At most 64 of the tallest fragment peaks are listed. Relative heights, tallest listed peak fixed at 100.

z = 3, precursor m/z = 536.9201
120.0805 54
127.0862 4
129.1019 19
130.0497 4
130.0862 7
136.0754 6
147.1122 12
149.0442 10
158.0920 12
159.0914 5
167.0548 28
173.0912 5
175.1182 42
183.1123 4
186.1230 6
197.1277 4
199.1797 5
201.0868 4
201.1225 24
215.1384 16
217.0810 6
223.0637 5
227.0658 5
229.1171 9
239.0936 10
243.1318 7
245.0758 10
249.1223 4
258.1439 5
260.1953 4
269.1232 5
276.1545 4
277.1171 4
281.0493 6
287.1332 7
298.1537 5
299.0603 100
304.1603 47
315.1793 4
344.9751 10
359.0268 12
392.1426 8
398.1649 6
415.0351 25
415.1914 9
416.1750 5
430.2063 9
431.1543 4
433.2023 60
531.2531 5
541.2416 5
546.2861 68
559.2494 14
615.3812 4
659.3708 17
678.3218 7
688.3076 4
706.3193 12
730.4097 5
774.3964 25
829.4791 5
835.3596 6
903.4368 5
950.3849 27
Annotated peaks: 120.0805 (Imm-F), 158.0920 (b2(2+)), 159.0914 (Imm-W), 175.1182 (y1), 201.1225 (int. DL-28), 215.1384 (int. LE-28), 217.0810 (int. DE-28), 227.0658 (int. DE-18), 229.1171 (int. DL), 243.1318 (int. LE), 245.0758 (int. DE), 249.1223 (int. EF-28), 277.1171 (int. EF), 287.1332 (y2-17), 298.1537 (b2-17), 304.1603 (y2), 315.1793 (b2), 392.1426 (int. DEF), 415.1914 (y3-18), 416.1750 (y3-17), 430.2063 (b3), 431.1543 (int. WDE), 433.2023 (y3), 531.2531 (a4), 541.2416 (b4-18), 546.2861 (y4), 559.2494 (b4), 659.3708 (y5), 678.3218 (a5), 688.3076 (b5-18), 706.3193 (b5), 774.3964 (y6), 835.3596 (b6), 903.4368 (y7), 950.3849 (b7)
Best candidate: KWDEFEDLLEER, probability 99%
Elemental formula: C72H105N17O25
Mass error: -5.1 ppm
Cleavages seen: 10 of 11
Taxon: Mus musculus

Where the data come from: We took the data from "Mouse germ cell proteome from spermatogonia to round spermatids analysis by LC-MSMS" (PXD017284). Sample: Mus musculus. Sample conditions: material: male germ cells; fraction: fraction 1. Proteins were cut into peptides with trypsin. Acquired on Q Exactive HF with HCD.